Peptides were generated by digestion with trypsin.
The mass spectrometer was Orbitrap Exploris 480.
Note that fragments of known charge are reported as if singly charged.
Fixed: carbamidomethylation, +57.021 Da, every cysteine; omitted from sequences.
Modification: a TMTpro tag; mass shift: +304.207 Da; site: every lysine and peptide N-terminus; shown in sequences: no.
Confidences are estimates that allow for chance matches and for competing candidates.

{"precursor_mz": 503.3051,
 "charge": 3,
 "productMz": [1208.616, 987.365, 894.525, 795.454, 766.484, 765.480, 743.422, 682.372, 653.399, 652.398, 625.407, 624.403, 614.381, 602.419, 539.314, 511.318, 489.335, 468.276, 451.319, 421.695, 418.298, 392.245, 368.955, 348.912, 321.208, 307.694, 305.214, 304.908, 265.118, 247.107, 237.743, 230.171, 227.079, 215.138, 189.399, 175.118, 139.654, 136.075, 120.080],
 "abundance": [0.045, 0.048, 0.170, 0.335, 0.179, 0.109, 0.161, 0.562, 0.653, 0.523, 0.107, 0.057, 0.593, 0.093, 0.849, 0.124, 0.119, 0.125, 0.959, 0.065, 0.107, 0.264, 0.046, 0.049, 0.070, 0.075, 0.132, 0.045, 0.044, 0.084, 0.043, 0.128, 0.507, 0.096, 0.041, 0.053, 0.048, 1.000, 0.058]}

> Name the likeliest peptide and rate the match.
{"SFLLEYK": "99%"}

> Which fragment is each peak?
{"y1 +K": 451.319, "y2 +Y": 614.381, "y2^2": 307.694, "y3 +E": 743.422, "b1 +S": 392.245, "b2 +F": 539.314, "b3 +L": 652.398, "b4 +L": 765.480, "b5 +E": 894.525, "a2": 511.318, "a3": 624.403, "imm F": 120.080, "imm Y": 136.075, "intact tag": 305.214}

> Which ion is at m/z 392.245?
You are looking at b1 at m/z 392.245, which corresponds to the first residue (S), charge 1+.

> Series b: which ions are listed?
b1, b2, b3, b4 and b5.

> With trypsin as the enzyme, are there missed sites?
No.